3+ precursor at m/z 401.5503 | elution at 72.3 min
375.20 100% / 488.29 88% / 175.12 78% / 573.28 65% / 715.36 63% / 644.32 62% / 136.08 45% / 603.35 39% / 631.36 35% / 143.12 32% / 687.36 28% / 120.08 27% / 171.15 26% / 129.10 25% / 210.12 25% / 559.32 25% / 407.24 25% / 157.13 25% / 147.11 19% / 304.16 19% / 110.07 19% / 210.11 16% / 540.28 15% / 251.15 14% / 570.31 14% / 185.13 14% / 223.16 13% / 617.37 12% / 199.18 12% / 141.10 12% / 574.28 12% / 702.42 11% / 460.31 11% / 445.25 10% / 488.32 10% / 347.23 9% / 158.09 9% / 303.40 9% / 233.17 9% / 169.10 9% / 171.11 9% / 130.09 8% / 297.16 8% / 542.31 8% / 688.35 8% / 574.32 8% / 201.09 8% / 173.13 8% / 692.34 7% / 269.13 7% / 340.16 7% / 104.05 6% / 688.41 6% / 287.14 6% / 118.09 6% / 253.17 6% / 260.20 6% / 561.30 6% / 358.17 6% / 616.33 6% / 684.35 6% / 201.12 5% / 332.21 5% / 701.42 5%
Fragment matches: 175.12 [y1 +R] | 304.16 [y2 +E] | 375.20 [y3 +A] | 488.29 [y4 +L] | 559.32 [y5 +A] | 573.28 [b5] | 644.32 [b6 +A] | 715.36 [b7 +A] | 158.09 [y1-NH3] | 287.14 [y2-NH3] | 358.17 [y3-NH3] | 253.17 [b2-NH3] | 616.33 [a6] | 157.13 [internal AL-CO] | 185.13 [internal AL] | 201.09 [internal AE] | 104.05 [imm M]
Sequences that fit:
  LRGMDAALAER (confidence 99%)
Mods: none; Chemical formula: C49H87N17O16S; Calculated mass: 1201.6237 Da; Mass error: +4.4 ppm; Protein match: MICOS complex subunit Mic60 (Mitofilin, P91928); Precursor neutral mass: 1201.629 Da; Residues the ladder does not order: L1-D5

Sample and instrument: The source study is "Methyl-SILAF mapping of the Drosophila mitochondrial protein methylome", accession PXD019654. The specimen is from Drosophila melanogaster. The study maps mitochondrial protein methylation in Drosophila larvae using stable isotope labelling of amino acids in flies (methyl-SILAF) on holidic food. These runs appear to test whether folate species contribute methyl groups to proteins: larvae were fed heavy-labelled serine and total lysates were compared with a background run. The digestion used trypsin. How were the ions fragmented? By HCD.